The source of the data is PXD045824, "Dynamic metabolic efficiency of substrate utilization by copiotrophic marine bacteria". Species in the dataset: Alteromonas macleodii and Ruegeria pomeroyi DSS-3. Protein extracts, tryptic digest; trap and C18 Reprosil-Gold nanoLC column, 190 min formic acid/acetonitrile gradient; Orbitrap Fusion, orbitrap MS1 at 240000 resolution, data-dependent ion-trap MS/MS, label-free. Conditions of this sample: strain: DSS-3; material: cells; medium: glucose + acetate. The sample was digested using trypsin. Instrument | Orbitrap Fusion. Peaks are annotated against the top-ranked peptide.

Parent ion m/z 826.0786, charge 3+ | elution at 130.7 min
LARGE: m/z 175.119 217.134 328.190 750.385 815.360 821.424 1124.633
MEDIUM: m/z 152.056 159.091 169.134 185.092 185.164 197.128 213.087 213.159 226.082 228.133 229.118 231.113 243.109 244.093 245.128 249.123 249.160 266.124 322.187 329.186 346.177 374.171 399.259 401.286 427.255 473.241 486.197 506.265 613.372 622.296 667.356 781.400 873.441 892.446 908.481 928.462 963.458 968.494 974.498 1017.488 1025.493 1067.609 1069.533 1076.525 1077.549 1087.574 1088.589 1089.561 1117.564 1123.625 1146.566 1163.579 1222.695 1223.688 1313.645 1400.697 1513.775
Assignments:
mz,ion
506.265,y(4)
750.385,y(6)
821.424,y(7)
968.494,y(8)
1069.533,y(9)
1313.645,y(11)
1400.697,y(12)
1513.775,y(13)
1117.564,y(20)++
243.109,b(2)
486.197,b(4)
963.458,b(9)
1163.579,b(11)
226.082,b(2)-NH3
1146.566,b(11)-NH3
622.296,b(12)-NH3++
266.124,int(AGH)
346.177,int(PFT)
374.171,int(PFE)
473.241,int(PFEV)
Potential peptides:
1) NQNEIAGHVLSPFTFAPFEVMK	strong
Modifications: none | Theoretical neutral mass: 2475.2257 Da | Mass error: -4.7 ppm | Intensity explained: 33% | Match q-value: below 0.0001 | Protein: Fatty acid desaturase (SPO2327, Q5LR05) | Protein positions: 77-98